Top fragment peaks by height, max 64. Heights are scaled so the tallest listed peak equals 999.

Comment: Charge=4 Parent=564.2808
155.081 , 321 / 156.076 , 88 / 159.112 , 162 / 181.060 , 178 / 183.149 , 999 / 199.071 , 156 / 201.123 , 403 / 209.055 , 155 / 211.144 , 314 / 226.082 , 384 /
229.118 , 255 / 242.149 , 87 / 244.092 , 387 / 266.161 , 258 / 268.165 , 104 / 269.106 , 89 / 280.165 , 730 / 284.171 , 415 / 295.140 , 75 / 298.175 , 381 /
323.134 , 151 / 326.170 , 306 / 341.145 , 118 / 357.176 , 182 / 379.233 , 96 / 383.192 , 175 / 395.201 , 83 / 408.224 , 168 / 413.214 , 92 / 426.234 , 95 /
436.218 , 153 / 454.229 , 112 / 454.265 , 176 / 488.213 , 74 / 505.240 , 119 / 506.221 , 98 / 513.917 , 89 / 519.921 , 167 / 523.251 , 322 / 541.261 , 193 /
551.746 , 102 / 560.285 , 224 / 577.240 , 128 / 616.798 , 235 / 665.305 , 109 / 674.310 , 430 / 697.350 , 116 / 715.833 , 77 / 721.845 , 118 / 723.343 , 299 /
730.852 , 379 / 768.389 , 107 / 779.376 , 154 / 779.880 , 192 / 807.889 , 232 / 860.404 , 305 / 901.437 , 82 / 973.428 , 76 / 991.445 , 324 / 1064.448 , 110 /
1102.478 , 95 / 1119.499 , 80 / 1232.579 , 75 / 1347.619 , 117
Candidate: ENPISVGPLDLQMHYFEHK
Confidence: confident, 99%
Mods: none
Chemical formula: C102H152N26O30S
Monoisotopic mass: 2253.0888 Da
Error: +2.3 ppm
Matched intensity: 87%
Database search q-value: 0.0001
Protein match: Pyruvate flavodoxin/ferredoxin oxidoreductase domain protein (Cthe_2392, A3DI15)
Taxon: Acetivibrio thermocellus
Measured neutral mass: 2253.094 Da
What each peak is: internal-PI-CO 183.149 | internal-PIS-H2O 280.165 | y_10(2+) 674.310 | y_2 284.171 | internal-IS 201.123 | b_2 244.092 | b_2-H2O 226.082 | internal-PIS 298.175 | y_11(2+) 730.852 | y_7 991.445 | b_5-H2O 523.251 | internal-GP 155.081 | internal-PI 211.144 | internal-PLD 326.170 | y_6 860.404 | y_5 723.343 | y_2-H2O 266.161 | internal-LD 229.118 | y_9(2+) 616.798 | y_13(2+) 807.889 | y_4 560.285 | b_5 541.261 | y_12(2+) M+1 779.880 | internal-DLQ 357.176 | internal-PISVG 454.265 | internal-GPLD 383.192 | y_12(3+) 519.921 | y_12(2+) 779.376 | b_4-H2O 436.218 | b_3-H2O 323.134 | internal-HYFE 577.240 | y_11-H2O(2+) 721.845 | b_3 341.145 | y_10 1347.619 | b_7 697.350 | b_4 454.229 | y_10-H2O(2+) 665.305 | internal-GPL 268.165 | y_8-NH3(2+) 551.746 | a_4 426.234 | y_8-NH3 1102.478 | y_3 413.214 | internal-MH 269.106 | internal-LQ 242.149 | y_3-H2O 395.201 | y_8 1119.499 | y_7-H2O 973.428 | y_9 1232.579 | internal-DLQM 488.213

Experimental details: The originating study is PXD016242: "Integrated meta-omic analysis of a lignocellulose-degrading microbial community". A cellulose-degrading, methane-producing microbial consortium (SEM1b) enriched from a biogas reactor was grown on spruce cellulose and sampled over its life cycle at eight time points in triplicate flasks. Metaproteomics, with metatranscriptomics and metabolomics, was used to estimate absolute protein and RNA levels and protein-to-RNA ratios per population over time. Recorded for this sample: organism: SEM1b microbial consortium (Ruminiclostridium thermocellum, Coprothermobacter proteolyticus, Methanothermobacter thermautotrophicus and others); material: cells from culture; medium: spruce cellulose medium; time: 13 h. Digestion protease: trypsin. Instrument: Q Exactive, HCD.